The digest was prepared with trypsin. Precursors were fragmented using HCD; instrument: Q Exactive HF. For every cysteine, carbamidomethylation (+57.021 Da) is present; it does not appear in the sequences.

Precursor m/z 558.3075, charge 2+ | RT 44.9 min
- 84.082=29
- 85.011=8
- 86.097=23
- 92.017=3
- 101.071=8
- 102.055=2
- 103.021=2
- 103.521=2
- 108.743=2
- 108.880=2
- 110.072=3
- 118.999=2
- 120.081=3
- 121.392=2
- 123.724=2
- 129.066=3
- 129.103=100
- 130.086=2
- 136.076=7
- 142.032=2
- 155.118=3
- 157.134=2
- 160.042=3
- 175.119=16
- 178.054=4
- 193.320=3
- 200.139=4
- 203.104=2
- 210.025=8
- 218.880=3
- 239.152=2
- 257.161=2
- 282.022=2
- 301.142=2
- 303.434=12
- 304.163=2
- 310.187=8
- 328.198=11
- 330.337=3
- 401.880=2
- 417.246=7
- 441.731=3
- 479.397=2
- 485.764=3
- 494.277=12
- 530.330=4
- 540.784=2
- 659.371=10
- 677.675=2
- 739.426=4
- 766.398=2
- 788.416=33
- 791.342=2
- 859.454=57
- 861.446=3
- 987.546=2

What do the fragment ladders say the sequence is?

Precursor neutral mass is 1114.600 Da (m/z 558.3075, charge state 2+).

Beginning at water plus a proton (19.018), read the y ions from the C-terminus:
y1 175.119: +156.101 = R
y2 304.163: +129.044 = E
y3 417.246: +113.083 = L/I
y4 530.330: +113.084 = L/I
y5 659.371: +129.041 = E
y6 788.416: +129.045 = E
y7 859.454: +71.038 = A
y8 987.546: +128.092 = K
Intact peptide (MH+) less the final y ion: 128.06 = maybe Q, or A + G; order not shown

Reading from the N-terminal end, the b series starts at a proton (1.007):
b ion 129.066: +128.059 = maybe Q, or A + G; order not shown
b ion 257.161: +128.095 = K
b ion 328.198: +71.037 = A

These singly charged ions give only part of the sequence: (128.059 Da)KAEELLER. Any L could be I.

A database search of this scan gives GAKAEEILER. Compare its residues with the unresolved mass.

128.059 = GA (calculated 128.059)
Whole peptide: calculated 1114.598 Da, measured 1114.600.

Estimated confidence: near certain, 99%
Explained peaks:
- 859.45: y(7)
- 788.42: y(6)
- 84.08: immonium K-NH3
- 86.10: immonium L/I
- 175.12: y(1)
- 494.28: y(8)++
- 328.20: b(4)
- 659.37: y(5)
- 310.19: b(4)-H2O
- 101.07: a(2)
- 417.25: y(3)
- 530.33: y(4)
- 200.14: internal AK
- 485.76: y(8)-NH3++
- 129.07: b(2)
- 304.16: y(2)
- 987.55: y(8)
- 257.16: b(3)
- 239.15: b(3)-H2O
- 102.06: immonium E